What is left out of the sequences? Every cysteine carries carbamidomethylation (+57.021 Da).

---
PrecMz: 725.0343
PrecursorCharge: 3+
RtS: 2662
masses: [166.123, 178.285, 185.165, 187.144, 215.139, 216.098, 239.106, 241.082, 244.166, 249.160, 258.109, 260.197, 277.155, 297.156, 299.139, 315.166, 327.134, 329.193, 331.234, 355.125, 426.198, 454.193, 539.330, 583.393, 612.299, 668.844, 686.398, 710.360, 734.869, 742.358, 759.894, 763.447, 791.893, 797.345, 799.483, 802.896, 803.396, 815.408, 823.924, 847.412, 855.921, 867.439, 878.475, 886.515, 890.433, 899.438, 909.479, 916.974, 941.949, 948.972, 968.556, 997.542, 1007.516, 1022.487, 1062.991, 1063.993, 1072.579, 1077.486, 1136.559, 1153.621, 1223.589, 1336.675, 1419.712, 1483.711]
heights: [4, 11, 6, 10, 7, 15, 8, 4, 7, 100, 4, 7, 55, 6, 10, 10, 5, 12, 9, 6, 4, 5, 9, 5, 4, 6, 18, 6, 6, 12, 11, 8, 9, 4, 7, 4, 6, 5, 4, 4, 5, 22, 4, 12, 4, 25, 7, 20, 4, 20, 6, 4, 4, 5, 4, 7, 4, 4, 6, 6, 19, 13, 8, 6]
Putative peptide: YLVSQVM[+15.9949]LSEEDRFEALK (confident)
Precursor error: +1.7 ppm
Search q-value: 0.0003
Species: Escherichia coli
Neutral mass: 2172.081 Da
Peak labels:
260.20	y2+
331.23	y3+
166.12	y3++
763.45	y6+
878.48	y7+
1007.52	y8+
1136.56	y9+
1223.59	y10+
612.30	y10++
1336.68	y11+
668.84	y11++
1483.71	y12+
742.36	y12++
791.89	y13++
855.92	y14++
899.44	y15++
948.97	y16++
277.16	b2+
1419.71	y12-CH4SO+
710.36	y12-CH4SO++
759.89	y13-CH4SO++
823.92	y14-CH4SO++
847.41	y14-NH3++
867.44	y15-CH4SO++
890.43	y15-H2O++
916.97	y16-CH4SO++
249.16	a2+
216.10	internal SQ
297.16	internal VSQ-H2O
315.17	internal VSQ

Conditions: Derived from Escherichia coli. The proteins were cleaved with trypsin. Data were collected on Orbitrap Fusion Lumos.